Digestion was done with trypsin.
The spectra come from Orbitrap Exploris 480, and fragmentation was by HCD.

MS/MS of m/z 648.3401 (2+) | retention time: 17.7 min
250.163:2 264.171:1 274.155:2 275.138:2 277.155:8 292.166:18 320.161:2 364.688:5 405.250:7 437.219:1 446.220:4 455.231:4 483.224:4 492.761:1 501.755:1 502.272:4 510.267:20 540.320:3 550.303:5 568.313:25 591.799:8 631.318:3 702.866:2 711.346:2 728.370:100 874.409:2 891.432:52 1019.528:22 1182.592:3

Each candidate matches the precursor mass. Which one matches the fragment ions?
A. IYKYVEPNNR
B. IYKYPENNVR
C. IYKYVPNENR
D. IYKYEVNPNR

Answer: B, IYKYPENNVR. Ion matches (b and y): 11 for A, 13 for B, 11 for C and 11 for D.

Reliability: firm, 99%
Matched peaks: internal YK-28 (264.171) | b2 (277.155) | internal YK (292.166) | y6^2 (364.688) | b3 (405.250) | y7-18^2 (437.219) | y7^2 (446.220) | internal YKY (455.231) | y8-17^2 (501.755) | y4 (502.272) | y8^2 (510.267) | a4 (540.320) | b4-18 (550.303) | b4 (568.313) | y9^2 (591.799) | y5 (631.318) | y6-17 (711.346) | y6 (728.370) | y7-17 (874.409) | y7 (891.432) | y8 (1019.528) | y9 (1182.592)